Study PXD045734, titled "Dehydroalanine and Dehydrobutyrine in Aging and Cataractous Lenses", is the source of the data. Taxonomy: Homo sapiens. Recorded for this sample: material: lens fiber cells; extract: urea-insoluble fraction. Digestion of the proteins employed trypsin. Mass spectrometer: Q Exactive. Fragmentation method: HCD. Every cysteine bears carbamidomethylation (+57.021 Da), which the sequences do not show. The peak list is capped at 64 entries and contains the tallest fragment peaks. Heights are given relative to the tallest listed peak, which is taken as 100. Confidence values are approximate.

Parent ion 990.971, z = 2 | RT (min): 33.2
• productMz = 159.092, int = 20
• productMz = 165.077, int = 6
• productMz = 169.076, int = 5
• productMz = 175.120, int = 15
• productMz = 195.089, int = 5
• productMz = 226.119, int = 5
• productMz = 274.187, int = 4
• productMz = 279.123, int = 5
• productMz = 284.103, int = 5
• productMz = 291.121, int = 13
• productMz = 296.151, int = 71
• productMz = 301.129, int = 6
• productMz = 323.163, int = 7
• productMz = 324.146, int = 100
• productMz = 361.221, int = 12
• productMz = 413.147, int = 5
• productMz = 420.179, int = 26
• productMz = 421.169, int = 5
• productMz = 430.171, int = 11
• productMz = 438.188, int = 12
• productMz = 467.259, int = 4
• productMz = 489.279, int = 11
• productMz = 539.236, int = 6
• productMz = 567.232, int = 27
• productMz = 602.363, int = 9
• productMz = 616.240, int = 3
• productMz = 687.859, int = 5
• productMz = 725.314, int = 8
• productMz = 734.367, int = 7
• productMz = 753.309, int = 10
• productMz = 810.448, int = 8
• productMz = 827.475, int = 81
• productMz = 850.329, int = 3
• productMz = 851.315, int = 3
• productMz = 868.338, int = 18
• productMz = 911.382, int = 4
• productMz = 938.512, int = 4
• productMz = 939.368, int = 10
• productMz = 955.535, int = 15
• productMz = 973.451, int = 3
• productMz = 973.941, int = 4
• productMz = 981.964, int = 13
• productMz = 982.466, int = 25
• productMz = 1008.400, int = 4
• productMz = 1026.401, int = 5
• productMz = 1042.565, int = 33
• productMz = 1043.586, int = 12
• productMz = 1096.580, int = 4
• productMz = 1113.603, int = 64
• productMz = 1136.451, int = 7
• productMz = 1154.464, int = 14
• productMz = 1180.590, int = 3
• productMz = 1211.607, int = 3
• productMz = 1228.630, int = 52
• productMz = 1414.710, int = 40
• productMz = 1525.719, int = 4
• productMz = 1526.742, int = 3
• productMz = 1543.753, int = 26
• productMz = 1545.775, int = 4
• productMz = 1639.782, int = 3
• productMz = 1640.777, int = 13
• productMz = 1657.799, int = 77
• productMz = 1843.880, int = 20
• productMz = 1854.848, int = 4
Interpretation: HWNEWDASQPQLQSVR
How sure: 99%
PTMs: none; Molecular formula: C87H125N27O27; Calculated mass: 1979.9238 Da; Explained intensity: 89%; Cleavages seen: 14 of 15; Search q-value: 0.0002; Precursor neutral mass: 1979.927 Da; Order not fixed by the main ion series: P10-Q11
Peaks accounted for: y1 (175.120) | y2 (274.187) | y3 (361.221) | y4 (489.279) | y5 (602.363) | y7 (827.475) | y8 (955.535) | y9 (1042.565) | y10 (1113.603) | y11 (1228.630) | y12 (1414.710) | y13 (1543.753) | y14 (1657.799) | y15 (1843.880) | b2 (324.146) | b3 (438.188) | b4 (567.232) | b5 (753.309) | b6 (868.338) | b7 (939.368) | b8 (1026.401) | b9 (1154.464) | y7-NH3 (810.448) | y8-NH3 (938.512) | y10-NH3 (1096.580) | y11-NH3 (1211.607) | y14-H2O (1639.782) | y14-NH3 (1640.777) | b3-H2O (420.179) | b6-H2O (850.329) | b6-NH3 (851.315) | b8-H2O (1008.400) | b9-H2O (1136.451) | a2 (296.151) | a4 (539.236) | a5 (725.314) | a7 (911.382) | precursor-H2O++ (981.964) | precursor-NH3++ (982.466) | internal QP (226.119) | internal WN (301.129) | internal WNE (430.171) | internal QPQL (467.259) | immonium W (159.092)